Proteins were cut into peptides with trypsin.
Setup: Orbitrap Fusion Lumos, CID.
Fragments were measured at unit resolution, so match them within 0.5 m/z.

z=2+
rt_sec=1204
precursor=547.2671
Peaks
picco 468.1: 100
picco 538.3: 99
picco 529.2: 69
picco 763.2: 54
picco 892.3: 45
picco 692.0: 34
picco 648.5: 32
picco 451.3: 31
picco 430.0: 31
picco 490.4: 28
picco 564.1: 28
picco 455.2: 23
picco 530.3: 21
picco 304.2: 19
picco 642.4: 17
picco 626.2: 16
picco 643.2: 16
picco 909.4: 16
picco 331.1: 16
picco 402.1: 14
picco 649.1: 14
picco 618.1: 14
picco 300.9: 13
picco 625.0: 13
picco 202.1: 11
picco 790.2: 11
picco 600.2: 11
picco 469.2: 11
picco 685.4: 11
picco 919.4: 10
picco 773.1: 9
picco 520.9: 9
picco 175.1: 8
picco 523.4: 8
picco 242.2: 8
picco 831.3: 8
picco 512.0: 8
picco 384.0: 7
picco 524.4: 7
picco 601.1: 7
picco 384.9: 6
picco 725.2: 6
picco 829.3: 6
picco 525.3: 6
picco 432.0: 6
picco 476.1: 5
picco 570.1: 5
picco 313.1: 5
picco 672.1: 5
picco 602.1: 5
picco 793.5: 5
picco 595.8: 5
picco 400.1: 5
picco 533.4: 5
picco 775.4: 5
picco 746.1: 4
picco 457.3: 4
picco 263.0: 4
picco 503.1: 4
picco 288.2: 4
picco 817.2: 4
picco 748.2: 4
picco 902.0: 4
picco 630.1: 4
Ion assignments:
175.1: y1 +R
304.2: y2 +E
451.3: y3 +F
564.1: y4 +L
692.0: y5 +Q
763.2: y6 +A
892.3: y7 +E
490.4: y8++ +S
202.1: b2 +NS
331.1: b3 +E
402.1: b4 +A
790.2: b7 +QLF
919.4: b8 +E
313.1: b3-H2O
384.0: b4-H2O
512.0: b5-H2O
626.2: b6-NH3
538.3: parent-H2O++
Assignment: NSEAQLFER (99%)
Modifications: none | Mass error: -0.3 ppm | Share of listed intensity explained: 43% | Bond coverage: 8 of 8 | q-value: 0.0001 | Neutral mass: 1092.520 Da | Order taken from the database: none